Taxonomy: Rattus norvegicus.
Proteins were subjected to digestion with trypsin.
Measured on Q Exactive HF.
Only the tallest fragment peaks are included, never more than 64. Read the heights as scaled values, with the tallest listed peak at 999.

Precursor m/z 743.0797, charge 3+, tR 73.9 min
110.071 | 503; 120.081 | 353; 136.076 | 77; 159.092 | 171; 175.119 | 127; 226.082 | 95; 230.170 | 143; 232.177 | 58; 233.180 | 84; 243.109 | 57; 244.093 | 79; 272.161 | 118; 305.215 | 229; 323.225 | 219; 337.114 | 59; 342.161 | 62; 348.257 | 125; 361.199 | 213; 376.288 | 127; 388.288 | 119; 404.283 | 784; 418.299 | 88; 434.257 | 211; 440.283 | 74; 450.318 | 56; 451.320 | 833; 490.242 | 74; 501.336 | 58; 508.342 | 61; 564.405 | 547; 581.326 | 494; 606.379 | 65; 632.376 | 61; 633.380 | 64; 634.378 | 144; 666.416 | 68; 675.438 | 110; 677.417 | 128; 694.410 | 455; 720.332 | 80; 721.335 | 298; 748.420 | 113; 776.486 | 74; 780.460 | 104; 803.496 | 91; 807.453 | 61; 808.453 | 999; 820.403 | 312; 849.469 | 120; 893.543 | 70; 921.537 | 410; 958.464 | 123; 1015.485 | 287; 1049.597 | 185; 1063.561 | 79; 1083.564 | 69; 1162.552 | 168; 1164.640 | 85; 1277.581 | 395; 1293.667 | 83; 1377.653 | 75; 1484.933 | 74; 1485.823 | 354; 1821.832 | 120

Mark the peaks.
451.320 y(1)+; 564.405 y(2)+; 434.257 b(1)+; 581.326 b(2)+; 694.410 b(3)+; 808.453 b(4)+; 921.537 b(5)+; 1049.597 b(6)+; 1293.667 b(8)+; 675.438 y(3)-NH3+; 803.496 y(4)-NH3+; 666.416 a(3)+; 780.460 a(4)+; 893.543 a(5)+; 243.109 int. NQ; 244.093 int. QD; 120.081 imm F; 305.215 intact tag

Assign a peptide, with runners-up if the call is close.
[TMTpro]-EFLNLQDENQQLK[TMTpro]
How sure: 99%

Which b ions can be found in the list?
b1, b2, b3, b4, b5, b6 and b8.

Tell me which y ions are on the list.
y1 and y2.

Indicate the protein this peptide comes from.
RUN and FYVE domain containing 2 (Rufy2, A0A0G2K4D6), residues 617 to 629.